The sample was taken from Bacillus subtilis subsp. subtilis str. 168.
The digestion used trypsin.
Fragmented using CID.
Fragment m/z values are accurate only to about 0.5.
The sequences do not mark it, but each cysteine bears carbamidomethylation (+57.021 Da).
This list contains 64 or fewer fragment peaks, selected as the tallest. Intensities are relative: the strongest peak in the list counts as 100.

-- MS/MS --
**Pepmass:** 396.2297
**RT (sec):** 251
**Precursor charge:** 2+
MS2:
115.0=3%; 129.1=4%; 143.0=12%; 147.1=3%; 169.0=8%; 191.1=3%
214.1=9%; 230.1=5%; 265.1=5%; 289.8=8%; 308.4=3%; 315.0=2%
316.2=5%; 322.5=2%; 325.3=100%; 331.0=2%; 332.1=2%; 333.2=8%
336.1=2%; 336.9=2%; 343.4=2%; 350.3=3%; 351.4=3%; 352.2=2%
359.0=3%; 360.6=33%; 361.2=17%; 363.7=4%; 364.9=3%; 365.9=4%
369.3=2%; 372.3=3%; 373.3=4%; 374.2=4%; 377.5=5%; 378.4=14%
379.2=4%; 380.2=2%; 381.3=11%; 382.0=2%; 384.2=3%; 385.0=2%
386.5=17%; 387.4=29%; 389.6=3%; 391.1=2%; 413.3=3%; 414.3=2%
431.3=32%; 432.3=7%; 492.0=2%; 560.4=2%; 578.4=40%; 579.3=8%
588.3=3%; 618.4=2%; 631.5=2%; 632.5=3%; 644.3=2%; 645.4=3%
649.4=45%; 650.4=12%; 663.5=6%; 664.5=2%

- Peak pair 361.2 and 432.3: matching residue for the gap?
  Difference 71.1, in line with alanine (A) (residue mass 71.0).

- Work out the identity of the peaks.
  147.1 is y1 +K, 431.3 is y4 +ARG, 578.4 is y5 +F, 289.8 is y5++, 649.4 is y6 +A, 325.3 is y6++, 360.6 is y7++ +A, 143.0 is b2 +AA, 214.1 is b3 +A, 361.2 is b4 +F, 432.3 is b5 +A, 588.3 is b6 +R, 645.4 is b7 +G, 129.1 is y1-H2O, 413.3 is y4-H2O, 115.0 is a2, 333.2 is a4, 387.4 is precursor-H2O++, 579.3 is y5 13C, 650.4 is y6 13C

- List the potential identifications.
  AAAFARGK
Match probability: 0.99

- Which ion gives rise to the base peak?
  Ion: y6++. m/z: 325.3. Corresponds to the last 6 residues (AFARGK), charge 2+.

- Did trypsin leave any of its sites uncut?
  Cleavage was missed after R6, for a total of 1.